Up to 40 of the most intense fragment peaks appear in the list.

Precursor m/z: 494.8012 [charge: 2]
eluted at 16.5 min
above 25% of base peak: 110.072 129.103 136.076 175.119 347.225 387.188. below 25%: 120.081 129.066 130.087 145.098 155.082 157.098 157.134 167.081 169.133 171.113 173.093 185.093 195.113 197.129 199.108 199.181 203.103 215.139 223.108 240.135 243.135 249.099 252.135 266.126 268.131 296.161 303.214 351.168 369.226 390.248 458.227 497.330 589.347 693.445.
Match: PPTPVKPPR
Probability: 0.95
Modified residues: none
Elemental formula: C46H77N13O11
Precursor error: +1.3 ppm
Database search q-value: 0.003
Protein: Caveolae-associated protein 3 (CAVIN3, Q969G5)
Observed mass: 987.588 Da
Order taken from the database: P4-K6
Ions assigned:
175.12  y1
369.23  y3
693.45  y6
347.23  y6^2
195.11  b2
296.16  b3

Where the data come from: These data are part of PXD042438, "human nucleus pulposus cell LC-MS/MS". Sampled organism(s): Homo sapiens. NP-40 lysis, co-immunoprecipitation with anti-TFEB antibody and protein A/G beads, SDS-PAGE, in-gel alkylation and tryptic digestion; LC-MS/MS on Q Exactive, searched with Proteome Discoverer 1.4/Mascot for lysine monomethylation. Proteins were subjected to digestion with trypsin. Fragmentation by HCD; spectra measured on Q Exactive.